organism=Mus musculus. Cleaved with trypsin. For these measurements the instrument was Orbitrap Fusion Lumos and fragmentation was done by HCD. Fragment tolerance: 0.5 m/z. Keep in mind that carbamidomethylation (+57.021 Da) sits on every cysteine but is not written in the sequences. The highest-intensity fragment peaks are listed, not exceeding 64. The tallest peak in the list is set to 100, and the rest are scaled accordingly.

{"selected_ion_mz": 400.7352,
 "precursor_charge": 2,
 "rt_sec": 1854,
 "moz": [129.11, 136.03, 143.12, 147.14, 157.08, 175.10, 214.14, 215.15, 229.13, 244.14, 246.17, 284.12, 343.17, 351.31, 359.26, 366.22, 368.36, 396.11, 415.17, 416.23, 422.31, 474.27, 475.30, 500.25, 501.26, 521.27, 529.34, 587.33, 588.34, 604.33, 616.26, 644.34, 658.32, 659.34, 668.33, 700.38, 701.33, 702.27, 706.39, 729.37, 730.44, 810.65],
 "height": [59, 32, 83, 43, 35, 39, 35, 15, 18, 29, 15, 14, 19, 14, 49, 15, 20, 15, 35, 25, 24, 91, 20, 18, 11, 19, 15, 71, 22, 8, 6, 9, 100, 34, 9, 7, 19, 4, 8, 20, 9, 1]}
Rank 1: AAALDLAR, 99%
Elemental formula: C34H61N11O11
Matched intensity: 56%
Bond coverage: 7 of 7
Explained peaks: 175.10 is y1, 246.17 is y2, 359.26 is y3, 474.27 is y4, 587.33 is y5, 658.32 is y6, 729.37 is y7, 143.12 is b2, 214.14 is b3, 157.08 is y1-H2O, 229.13 is y2-NH3, 475.30 is y4 iso1, 588.34 is y5 iso1, 659.34 is y6 iso1, 730.44 is y7 iso1